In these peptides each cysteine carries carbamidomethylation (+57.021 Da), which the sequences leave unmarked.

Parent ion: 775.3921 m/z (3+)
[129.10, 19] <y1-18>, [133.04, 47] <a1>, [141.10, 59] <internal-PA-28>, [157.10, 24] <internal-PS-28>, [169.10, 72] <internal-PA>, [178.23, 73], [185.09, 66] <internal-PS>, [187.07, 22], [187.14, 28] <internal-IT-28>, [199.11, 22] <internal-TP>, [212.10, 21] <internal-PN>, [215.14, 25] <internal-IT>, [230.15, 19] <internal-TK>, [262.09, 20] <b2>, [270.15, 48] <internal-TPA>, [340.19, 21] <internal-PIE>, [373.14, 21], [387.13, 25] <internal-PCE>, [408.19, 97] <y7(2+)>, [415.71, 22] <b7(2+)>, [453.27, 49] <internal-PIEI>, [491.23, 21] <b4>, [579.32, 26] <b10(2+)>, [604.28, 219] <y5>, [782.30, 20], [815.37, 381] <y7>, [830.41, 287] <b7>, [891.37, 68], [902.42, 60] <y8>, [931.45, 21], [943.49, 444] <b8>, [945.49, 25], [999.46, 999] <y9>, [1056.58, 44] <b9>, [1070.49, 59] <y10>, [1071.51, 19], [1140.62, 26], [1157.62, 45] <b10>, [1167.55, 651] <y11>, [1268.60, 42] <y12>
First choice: CTTKPIEIITPAPSPNPCEAK, very high
Modifications: only the fixed ones; Formula: C100H166N26O33S2; Precursor error: -0.3 ppm; Bonds covered: 11 of 20; Protein: Ice-structuring glycoprotein-like isoform X1 (LOC113507722, A0A7E5WZZ1); Protein positions: 56-76; Organism: Trichoplusia ni; Observed mass: 2323.154 Da; Order not fixed by the main ion series: C1-T2, T3-K4, P5-E7, P15-N16, P17-K21

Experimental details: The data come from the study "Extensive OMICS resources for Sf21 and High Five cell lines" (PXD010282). The study's record names Spodoptera frugiperda and Trichoplusia ni. Sample conditions: strain: High Five; material: cells; extract: tryptic peptides, high pH reversed-phase prefractionated; method: MaxQuant Andromeda peak list, HCD FTMS. Protease for the digest: trypsin. Fragments with a clear isotope pattern were recalculated as singly charged ions.